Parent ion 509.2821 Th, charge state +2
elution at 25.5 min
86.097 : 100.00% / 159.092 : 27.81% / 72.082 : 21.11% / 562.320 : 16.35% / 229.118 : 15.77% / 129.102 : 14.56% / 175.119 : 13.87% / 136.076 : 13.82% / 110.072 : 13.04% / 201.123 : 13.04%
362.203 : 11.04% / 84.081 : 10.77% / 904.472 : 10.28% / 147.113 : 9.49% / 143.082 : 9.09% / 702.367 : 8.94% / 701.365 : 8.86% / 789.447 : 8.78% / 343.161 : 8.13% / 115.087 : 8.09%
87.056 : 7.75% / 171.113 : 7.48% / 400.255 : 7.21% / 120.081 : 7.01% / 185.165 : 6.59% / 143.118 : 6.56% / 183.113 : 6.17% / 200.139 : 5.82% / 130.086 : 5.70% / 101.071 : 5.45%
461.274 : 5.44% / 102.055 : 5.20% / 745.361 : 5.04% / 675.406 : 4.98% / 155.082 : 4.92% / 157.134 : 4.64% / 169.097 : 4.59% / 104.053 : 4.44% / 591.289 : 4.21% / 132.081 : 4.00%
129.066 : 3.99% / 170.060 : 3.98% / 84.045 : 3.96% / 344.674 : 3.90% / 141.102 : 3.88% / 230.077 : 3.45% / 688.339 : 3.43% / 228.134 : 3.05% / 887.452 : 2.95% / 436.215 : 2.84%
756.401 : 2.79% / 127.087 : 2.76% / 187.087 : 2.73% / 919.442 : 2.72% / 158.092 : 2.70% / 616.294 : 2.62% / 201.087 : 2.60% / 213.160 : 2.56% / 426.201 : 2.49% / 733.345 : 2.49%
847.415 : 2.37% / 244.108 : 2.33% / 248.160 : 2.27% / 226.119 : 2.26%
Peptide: IDNITVGGTK, secure
Modified residues: none; Formula: C43H76N12O16; Precursor mass error: -0.6 ppm; Bond coverage: 8 of 9; Organism: Myxococcus xanthus
Ions assigned: 72.082 is V immonium, 84.081 is K-NH3 immonium, 86.097 is L/I immonium, 87.056 is N immonium, 129.102 is y1-H2O, 130.086 is y1-NH3, 147.113 is y1, 200.139 is internal NI-CO, 201.123 is a2, 228.134 is internal NI, 229.118 is b2, 230.077 is internal DN, 248.160 is y2, 343.161 is b3, 362.203 is y4, 461.274 is y5, 562.320 is y6, 675.406 is y7, 789.447 is y8, 887.452 is y9-NH3, 904.472 is y9

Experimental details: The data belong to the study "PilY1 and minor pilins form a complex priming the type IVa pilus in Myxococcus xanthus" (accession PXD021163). The sample originates from Myxococcus xanthus DK 1622. The sample: strain: DK1622 derivative. The digest was prepared with trypsin. Instrument = Q Exactive.